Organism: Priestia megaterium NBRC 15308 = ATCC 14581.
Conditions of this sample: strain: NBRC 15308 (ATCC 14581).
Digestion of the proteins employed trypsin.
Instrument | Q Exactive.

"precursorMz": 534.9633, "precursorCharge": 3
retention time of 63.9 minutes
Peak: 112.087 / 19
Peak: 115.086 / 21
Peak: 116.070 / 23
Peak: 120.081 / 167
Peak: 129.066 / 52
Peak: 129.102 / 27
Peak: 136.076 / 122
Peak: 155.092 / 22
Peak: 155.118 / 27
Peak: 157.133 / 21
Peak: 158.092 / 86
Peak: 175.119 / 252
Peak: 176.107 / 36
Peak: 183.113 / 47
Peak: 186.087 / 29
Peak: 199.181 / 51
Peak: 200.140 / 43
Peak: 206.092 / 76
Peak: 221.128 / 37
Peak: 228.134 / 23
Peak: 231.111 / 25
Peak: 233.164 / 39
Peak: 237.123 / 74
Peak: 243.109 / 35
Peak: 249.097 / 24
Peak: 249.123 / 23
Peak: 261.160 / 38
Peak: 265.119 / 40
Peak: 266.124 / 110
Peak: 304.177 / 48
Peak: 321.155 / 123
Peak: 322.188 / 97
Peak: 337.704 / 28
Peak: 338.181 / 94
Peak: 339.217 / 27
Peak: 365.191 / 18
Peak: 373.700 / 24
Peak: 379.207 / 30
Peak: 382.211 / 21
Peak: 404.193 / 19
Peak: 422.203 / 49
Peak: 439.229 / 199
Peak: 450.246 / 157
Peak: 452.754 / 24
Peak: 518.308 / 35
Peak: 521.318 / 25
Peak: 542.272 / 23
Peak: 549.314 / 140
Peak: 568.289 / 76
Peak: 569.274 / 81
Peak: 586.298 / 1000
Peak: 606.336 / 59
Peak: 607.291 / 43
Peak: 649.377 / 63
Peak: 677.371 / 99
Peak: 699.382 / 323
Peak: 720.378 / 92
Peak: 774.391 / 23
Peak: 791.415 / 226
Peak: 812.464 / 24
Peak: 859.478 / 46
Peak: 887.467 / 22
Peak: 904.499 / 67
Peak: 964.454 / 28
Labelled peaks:
175.119	y1+
338.181	y2+
439.229	y3+
586.298	y4+
699.382	y5+
812.464	y6+
322.188	b3+
450.246	b4+
549.314	b5+
606.336	b6+
677.371	b7+
791.415	b8+
904.499	b9+
452.754	b9++
158.092	y1-NH3+
321.155	y2-NH3+
422.203	y3-NH3+
568.289	y4-H2O+
569.274	y4-NH3+
304.177	b3-H2O+
774.391	b8-NH3+
887.467	b9-NH3+
157.133	a2+
521.318	a5+
649.377	a7+
129.066	internal GA
186.087	internal AN
200.140	internal QV-CO
221.128	internal FT-CO
228.134	internal QV
231.111	internal FT-H2O
233.164	internal IF-CO
237.123	internal TY-CO
243.109	internal GAN
249.123	internal FT
261.160	internal IF
265.119	internal TY
266.124	internal HQ
365.191	internal HQV
379.207	internal LHQ
112.087	immonium R-NH3
120.081	immonium F
136.076	immonium Y
Suggested sequence: ALHQVGANLIFTYR
Certainty: 99%
Not ruled out: none in contention
Mods: none
Calculated monoisotopic mass: 1601.8678 Da
Mass error: +0.2 ppm
Explained intensity: 85%
Cleavages seen: 11 of 13
Neutral mass: 1601.868 Da